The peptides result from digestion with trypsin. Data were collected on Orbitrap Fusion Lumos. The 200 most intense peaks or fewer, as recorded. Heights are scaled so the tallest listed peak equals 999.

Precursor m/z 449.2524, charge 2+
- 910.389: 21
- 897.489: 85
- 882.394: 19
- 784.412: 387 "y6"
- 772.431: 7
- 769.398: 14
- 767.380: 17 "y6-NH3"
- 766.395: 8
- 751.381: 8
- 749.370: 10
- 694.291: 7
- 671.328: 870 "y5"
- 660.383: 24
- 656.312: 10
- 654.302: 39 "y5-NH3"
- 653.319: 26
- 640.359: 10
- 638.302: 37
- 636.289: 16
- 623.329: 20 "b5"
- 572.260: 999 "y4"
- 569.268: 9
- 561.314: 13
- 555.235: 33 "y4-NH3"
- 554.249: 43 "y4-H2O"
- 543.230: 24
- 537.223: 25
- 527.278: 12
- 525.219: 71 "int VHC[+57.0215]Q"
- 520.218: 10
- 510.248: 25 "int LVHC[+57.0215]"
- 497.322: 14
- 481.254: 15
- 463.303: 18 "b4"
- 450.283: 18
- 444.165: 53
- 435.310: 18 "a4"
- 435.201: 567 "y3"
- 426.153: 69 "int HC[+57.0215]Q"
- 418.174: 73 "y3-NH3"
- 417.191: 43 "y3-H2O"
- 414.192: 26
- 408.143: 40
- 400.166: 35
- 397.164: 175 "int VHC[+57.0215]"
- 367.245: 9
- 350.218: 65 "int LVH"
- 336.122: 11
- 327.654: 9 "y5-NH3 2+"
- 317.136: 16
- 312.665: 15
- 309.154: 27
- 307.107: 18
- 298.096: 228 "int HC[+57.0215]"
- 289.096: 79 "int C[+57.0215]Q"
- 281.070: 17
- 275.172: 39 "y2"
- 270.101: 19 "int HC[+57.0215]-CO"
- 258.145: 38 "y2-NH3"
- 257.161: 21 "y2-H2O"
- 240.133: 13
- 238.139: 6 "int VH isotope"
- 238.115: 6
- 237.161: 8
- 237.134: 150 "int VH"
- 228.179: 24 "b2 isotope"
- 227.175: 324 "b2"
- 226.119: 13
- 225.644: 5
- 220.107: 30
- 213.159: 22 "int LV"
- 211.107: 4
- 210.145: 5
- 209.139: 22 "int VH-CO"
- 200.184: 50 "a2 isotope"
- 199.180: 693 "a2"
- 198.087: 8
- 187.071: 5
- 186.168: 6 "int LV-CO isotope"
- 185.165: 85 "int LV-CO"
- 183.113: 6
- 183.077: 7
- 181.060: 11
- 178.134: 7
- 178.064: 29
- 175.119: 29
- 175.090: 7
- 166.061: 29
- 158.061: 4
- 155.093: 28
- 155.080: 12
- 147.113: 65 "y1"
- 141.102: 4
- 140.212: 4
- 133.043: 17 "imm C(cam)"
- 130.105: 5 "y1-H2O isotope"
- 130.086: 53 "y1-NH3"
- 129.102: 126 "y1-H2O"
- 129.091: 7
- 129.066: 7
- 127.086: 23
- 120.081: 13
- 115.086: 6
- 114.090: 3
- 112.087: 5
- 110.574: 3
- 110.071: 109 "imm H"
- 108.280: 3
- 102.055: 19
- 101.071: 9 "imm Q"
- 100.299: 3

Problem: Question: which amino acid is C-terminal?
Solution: Lysine (K).

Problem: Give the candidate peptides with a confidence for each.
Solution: LLVHC[+57.0215]QK
Confidence: 99%
Alternatives: none found

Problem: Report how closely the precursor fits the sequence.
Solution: The calculated m/z comes out at 449.2524, for an error of 0.0 ppm.